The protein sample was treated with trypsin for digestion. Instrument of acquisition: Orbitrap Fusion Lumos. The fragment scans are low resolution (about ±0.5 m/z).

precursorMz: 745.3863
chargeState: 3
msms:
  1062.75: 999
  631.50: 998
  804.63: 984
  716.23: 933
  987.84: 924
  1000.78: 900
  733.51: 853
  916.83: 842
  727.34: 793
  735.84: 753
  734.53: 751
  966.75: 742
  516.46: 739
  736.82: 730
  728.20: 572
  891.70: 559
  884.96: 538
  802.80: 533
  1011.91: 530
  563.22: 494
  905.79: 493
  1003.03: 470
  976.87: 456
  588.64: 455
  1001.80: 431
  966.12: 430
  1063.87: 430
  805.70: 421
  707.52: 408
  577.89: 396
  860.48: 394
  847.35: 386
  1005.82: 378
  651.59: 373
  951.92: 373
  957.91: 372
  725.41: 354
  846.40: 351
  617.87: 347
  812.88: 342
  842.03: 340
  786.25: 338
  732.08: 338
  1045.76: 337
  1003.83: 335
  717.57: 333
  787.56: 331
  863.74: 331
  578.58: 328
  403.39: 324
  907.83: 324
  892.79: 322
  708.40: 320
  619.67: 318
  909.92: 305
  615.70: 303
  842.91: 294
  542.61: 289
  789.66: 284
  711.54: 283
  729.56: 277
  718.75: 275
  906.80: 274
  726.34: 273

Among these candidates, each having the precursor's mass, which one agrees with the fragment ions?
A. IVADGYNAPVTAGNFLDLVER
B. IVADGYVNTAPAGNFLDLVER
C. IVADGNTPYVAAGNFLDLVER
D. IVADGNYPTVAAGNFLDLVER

IVADGYNAPVTAGNFLDLVER, choice A. Matching b and y ions: 13 for A, 11 for B, 8 for C and 8 for D.

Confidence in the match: very strong
Peak assignments:
403.39 y3
516.46 y4
542.61 b11-H2O++
615.70 b13++
631.50 y5
716.23 y13++
733.51 b7
802.80 b16++
804.63 b8
805.70 b8 13C
891.70 y7
892.79 y7 13C
916.83 b18++
966.12 b19++
1000.78 b10
1001.80 b10 13C
1005.82 y8
1011.91 y19++
1062.75 y9
1063.87 y9 13C